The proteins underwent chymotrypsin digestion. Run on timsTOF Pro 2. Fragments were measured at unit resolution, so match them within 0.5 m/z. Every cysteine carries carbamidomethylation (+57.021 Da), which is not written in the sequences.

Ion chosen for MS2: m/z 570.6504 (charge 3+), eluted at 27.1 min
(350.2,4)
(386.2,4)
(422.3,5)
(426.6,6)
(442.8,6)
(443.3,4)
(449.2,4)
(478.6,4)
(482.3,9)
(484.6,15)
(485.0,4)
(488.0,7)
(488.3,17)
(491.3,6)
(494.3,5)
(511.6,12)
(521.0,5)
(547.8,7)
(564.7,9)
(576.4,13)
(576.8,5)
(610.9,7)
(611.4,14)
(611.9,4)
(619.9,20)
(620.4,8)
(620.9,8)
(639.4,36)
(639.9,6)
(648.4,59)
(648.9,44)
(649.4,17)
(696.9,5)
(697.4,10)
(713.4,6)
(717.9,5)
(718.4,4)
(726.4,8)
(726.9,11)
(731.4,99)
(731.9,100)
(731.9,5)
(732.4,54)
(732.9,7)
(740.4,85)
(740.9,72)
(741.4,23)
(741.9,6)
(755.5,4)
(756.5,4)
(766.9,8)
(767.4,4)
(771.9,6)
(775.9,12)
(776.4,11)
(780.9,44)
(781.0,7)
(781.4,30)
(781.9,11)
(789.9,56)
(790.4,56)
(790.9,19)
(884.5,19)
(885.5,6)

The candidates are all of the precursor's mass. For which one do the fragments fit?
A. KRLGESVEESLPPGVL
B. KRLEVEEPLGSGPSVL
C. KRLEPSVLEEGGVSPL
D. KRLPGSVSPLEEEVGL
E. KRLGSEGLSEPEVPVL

Option B.

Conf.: very strong
Explained peaks: [(482.3, "b8-H2O²⁺"), (491.3, "b8²⁺"), (547.8, "b9²⁺"), (564.7, "precursor-H2O³⁺"), (576.4, "b10²⁺"), (619.9, "b11²⁺"), (639.4, "b12-H2O²⁺"), (648.4, "b12²⁺"), (696.9, "b13²⁺"), (731.4, "b14-H2O²⁺"), (740.4, "b14²⁺"), (755.5, "b6"), (780.9, "b15-H2O²⁺"), (789.9, "b15²⁺"), (884.5, "b7"), (885.5, "b7 iso1")]